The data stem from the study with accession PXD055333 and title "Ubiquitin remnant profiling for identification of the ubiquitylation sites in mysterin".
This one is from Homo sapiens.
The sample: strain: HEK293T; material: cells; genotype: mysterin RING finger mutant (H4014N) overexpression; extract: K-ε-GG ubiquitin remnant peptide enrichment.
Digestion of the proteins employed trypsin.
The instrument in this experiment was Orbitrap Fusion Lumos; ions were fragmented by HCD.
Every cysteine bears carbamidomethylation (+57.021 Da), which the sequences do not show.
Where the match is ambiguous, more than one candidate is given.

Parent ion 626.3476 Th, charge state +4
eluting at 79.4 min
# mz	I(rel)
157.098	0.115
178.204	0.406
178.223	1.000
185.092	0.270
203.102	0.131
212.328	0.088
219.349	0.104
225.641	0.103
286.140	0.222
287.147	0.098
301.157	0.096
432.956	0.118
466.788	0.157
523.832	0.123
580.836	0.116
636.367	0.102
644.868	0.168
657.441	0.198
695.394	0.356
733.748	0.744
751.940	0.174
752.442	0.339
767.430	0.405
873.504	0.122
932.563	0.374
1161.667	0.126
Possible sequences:
1. TTTPQQTK[GG]ITQDIFQQLLKR: 90%
Modifications: a diglycine remnant of ubiquitin on K8; Molecular formula: C109H184N32O35; Theoretical neutral mass: 2501.3602 Da; Explained intensity: 55%; Cleavages seen: 8 of 19; Protein match: Methionine--tRNA ligase, cytoplasmic (MARS1, P56192); Taxon: Homo sapiens
Fragment ions:
y17+++: 733.748
y18+++: 767.430
y7: 932.563
y11++: 695.394
b2-H2O: 185.092
b3-H2O: 286.140
y5: 657.441
y12++: 751.940
y10++: 644.868
y7++: 466.788
b2: 203.102
y9++: 580.836
y10-NH3++: 636.367